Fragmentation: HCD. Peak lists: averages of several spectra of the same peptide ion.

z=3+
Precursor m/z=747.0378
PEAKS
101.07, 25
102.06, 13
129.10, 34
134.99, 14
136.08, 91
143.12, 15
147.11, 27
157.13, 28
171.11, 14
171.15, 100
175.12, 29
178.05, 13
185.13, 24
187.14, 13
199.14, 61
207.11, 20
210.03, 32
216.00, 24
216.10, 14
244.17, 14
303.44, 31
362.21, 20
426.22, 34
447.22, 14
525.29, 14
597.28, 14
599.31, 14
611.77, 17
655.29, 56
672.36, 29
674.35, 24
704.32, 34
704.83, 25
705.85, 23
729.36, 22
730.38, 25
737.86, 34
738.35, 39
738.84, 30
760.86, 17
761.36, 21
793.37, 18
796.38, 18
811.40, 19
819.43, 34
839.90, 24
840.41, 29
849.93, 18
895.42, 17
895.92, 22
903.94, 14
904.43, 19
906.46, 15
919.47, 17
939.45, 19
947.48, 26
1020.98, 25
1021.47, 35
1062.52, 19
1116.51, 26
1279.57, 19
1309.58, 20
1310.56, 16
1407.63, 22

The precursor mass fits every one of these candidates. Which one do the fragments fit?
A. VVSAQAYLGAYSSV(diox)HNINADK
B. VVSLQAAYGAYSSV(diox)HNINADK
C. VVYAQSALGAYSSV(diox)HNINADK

VVYAQSALGAYSSV(diox)HNINADK, candidate C.

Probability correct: 99%
Fragment annotation: y1 at 147.11, y4 at 447.22, y6 at 674.35, y7 at 811.40, y10 at 1116.51, y11 at 1279.57, y13 at 1407.63, y13²⁺ at 704.32, y14²⁺ at 760.86, y15²⁺ at 796.38, y16²⁺ at 839.90, y17²⁺ at 903.94, y18²⁺ at 939.45, y19²⁺ at 1020.98, b2 at 199.14, b3 at 362.21, b16²⁺ at 840.41, y1-H2O at 129.10, y7-H2O at 793.37, y17-NH3²⁺ at 895.42, a2 at 171.15, Q immonium at 101.07, Y immonium at 136.08, y14²⁺ isotope at 761.36, y17-NH3²⁺ isotope at 895.92, y17²⁺ isotope at 904.43, y19²⁺ isotope at 1021.47